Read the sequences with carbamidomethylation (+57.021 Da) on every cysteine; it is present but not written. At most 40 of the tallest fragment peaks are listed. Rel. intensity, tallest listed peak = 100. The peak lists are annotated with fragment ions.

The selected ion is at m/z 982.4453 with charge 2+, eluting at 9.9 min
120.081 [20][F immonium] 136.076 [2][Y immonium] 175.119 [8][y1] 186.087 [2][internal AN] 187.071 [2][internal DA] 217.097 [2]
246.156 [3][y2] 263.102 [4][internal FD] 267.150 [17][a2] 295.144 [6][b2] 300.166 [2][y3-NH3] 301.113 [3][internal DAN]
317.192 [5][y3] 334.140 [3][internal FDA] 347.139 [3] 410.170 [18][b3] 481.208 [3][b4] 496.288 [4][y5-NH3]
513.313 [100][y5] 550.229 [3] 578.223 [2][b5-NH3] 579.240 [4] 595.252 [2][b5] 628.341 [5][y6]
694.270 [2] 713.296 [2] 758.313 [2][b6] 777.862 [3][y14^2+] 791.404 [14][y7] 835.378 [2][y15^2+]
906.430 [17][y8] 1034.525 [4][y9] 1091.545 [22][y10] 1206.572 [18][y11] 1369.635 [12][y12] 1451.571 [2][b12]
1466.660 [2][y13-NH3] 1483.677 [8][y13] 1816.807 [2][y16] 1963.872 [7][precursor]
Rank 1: FFDANYDGKDYDPVAAR
Conf.: 99%
Modified residues: none; Elemental formula: C89H122N22O29; Theoretical neutral mass: 1962.8748 Da; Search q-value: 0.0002; Precursor neutral mass: 1962.876 Da; Residues the ladder does not order: P13-V14

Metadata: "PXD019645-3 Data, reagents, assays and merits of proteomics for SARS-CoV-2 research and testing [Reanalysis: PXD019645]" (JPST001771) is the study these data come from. Sample details: material: cells. Digestion was done with trypsin. Instrument for these spectra: Orbitrap Fusion Lumos.